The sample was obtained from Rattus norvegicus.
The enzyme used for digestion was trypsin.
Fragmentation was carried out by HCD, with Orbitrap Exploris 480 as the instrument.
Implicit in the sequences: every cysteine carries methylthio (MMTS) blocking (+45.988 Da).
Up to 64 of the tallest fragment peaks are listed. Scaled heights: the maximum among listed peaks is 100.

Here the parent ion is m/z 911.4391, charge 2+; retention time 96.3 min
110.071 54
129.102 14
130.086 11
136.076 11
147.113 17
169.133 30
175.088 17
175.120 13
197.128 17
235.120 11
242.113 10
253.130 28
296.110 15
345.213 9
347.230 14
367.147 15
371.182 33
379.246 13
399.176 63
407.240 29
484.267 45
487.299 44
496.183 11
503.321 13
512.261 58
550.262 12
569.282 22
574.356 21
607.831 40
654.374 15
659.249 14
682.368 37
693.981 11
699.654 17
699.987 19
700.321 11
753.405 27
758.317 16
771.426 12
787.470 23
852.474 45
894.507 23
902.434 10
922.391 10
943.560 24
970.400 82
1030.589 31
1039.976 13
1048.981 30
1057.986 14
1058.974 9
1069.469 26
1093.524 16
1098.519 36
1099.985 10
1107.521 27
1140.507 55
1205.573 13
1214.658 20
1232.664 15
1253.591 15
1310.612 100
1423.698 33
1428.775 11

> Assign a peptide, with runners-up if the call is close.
{"GFGHIGIAVPDVYEACK": "very high"}

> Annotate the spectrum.
1310.612 → y12
970.400 → y8
399.176 → b4
512.261 → b5
1140.507 → y10
110.071 → Imm-H
852.474 → b9
484.267 → a5
682.368 → b7
371.182 → a4
1423.698 → y13
169.133 → internal VP-28
753.405 → b8
1069.469 → y9
569.282 → b6
197.128 → internal VP
147.113 → y1
758.317 → y6
367.147 → y3
296.110 → y2
654.374 → a7
1253.591 → y11
129.102 → y1-18
659.249 → y5
136.076 → Imm-Y
130.086 → y1-17
902.434 → precursor-18^2+